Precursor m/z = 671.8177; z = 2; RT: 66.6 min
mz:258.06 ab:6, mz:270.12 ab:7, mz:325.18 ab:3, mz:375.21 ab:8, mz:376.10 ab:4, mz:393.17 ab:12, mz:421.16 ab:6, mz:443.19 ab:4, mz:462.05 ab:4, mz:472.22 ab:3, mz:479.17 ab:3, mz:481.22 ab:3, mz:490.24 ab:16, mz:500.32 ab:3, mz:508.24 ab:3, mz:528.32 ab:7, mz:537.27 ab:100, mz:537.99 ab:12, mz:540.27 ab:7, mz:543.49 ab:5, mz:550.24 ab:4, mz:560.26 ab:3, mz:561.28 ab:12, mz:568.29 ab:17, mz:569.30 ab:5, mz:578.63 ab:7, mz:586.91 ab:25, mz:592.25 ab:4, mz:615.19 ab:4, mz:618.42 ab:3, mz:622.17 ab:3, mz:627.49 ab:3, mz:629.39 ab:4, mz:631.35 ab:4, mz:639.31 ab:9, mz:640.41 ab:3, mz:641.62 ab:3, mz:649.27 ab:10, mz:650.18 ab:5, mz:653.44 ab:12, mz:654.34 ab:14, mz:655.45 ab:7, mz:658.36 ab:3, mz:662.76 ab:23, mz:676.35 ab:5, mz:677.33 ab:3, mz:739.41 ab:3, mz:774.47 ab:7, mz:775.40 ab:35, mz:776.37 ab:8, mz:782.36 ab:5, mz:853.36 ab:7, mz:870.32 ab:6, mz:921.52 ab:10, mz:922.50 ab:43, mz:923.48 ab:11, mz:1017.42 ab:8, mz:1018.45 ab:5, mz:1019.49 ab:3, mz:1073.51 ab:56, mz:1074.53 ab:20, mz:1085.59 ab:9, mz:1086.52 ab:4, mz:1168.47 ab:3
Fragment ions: 375.21 y3+ +TVR | 490.24 y4+ +N[Deamidated] | 561.28 y5+ +A | 676.35 y6+ +D | 775.40 y7+ +V | 922.50 y8+ +F | 1085.59 y9+ +Y | 258.06 b3+ +GEA | 421.16 b4+ +Y | 568.29 b5+ +F | 782.36 b7+ +VD | 853.36 b8+ +A | 1168.47 b11+ +N[Deamidated]TV | 472.22 y4-H2O+ | 658.36 y6-H2O+ | 550.24 b5-H2O+ | 649.27 b6-H2O+ | 393.17 a4+ | 540.27 a5+ | 639.31 a6+ | 662.76 prec-H2O++ | 569.30 b5+ M+1 | 650.18 b6-H2O+ M+1 | 776.37 y7+ M+1 | 923.48 y8+ M+1 | 1086.52 y9+ M+1
ID: GEAYFVDAN[Deamidated]TVR
Match probability: 95%
Chemical formula: C59H87N15O21; Calculated monoisotopic mass: 1341.6201 Da; Intensity explained: 42%; Cleavages seen: 8 of 11; Protein's organism: Thermaerobacillus caldiproteolyticus; Neutral mass: 1341.621 Da

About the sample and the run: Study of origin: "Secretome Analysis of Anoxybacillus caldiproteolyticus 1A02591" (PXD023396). The biological material was derived from Thermaerobacillus caldiproteolyticus. Secreted proteases of a thermophilic deep-sea hydrothermal vent bacterium were surveyed to understand its role in organic nitrogen degradation. The strain was grown in casein medium and the culture supernatant proteome was analysed in a single run. Culture supernatant after 12 h at 55°C in casein medium; proteins precipitated with TCA/acetone, denatured in guanidine-HCl, reduced, alkylated, trypsin digested, ZipTip C18 desalted; LC-MS/MS on LTQ Orbitrap Elite. Conditions of this sample: strain: 1A02591; material: culture supernatant (secretome); medium: casein medium (0.3% casein, 0.2% yeast extract, artificial seawater, pH 7.5); time: 12 h growth at 55°C; extract: TCA/acetone precipitated proteins, trypsin digest; genome: JAEILW000000000. The peptides come from proteins digested with trypsin. Spectra were acquired by CID fragmentation; the instrument was LTQ Orbitrap Elite. Fragment m/z values are accurate only to about 0.5.